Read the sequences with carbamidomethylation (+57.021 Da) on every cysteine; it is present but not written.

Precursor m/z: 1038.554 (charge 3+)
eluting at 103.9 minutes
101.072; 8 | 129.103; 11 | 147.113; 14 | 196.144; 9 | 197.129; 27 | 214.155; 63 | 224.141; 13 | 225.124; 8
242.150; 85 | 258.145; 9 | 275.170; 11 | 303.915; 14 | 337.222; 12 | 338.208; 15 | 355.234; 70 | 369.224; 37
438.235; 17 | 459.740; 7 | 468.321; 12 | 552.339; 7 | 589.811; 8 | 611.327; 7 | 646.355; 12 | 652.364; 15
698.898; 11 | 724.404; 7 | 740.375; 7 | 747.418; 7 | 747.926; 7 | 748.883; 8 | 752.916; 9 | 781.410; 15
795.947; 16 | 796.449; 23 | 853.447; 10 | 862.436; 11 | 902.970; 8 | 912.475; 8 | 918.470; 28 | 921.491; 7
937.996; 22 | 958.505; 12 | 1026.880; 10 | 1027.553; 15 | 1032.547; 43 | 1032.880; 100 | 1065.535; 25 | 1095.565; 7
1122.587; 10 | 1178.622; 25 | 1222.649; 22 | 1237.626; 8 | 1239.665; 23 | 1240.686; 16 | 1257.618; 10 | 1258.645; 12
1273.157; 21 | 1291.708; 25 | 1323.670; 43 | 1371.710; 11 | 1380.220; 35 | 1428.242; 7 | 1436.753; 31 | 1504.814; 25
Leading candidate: QLLLTADDRVNPCIGGVILFHETLYQK
Confidence in the match: very strong
PTMs: only the fixed ones; Molecular formula: C140H225N37O41S; Calculated mass: 3112.6379 Da; Intensity explained: 79%; Bonds covered: 20 of 26; Neutral mass: 3112.640 Da; Order not shown by the fragments: Q1-L2, R9-N11, P12-C13, T23-L24
Annotated peaks: y1 = 147.11, y2 = 275.17, y3 = 438.24, y5 = 652.36, y6 = 781.41, y7 = 918.47, y7 2+ = 459.74, y8 = 1065.54, y9 = 1178.62, y9 2+ = 589.81, y10 = 1291.71, y10 2+ = 646.36, y12 2+ = 724.40, y13 = 1504.81, y13 2+ = 752.92, y16 2+ = 938.00, y19 2+ = 1122.59, y21 2+ = 1237.63, y22 2+ = 1273.16, y23 2+ = 1323.67, y24 2+ = 1380.22, y25 2+ = 1436.75, b2 = 242.15, b3 = 355.23, b4 = 468.32, b11 = 1239.67, b13 2+ = 748.88, b16 2+ = 862.44, y1-H2O = 129.10, y2-NH3 = 258.15, y24-NH3 2+ = 1371.71, y25-NH3 2+ = 1428.24, b2-H2O = 224.14, b2-NH3 = 225.12, b3-H2O = 337.22, b3-NH3 = 338.21, b5-NH3 = 552.34, b11-NH3 = 1222.65, b11-H2O 2+ = 611.33, b13-NH3 2+ = 740.38, b17-H2O 2+ = 902.97, a1 = 101.07, a2 = 214.16, prec-H2O 3+ = 1032.55, prec-NH3 3+ = 1032.88

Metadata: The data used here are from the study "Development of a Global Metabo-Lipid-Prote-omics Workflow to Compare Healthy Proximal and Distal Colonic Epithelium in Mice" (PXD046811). Sample source (organism): Mus musculus. Recorded for this sample: genotype: wild type; health: healthy. Protease for the digest: trypsin. Peptides were fragmented with HCD and the spectra were recorded on Q Exactive HF-X.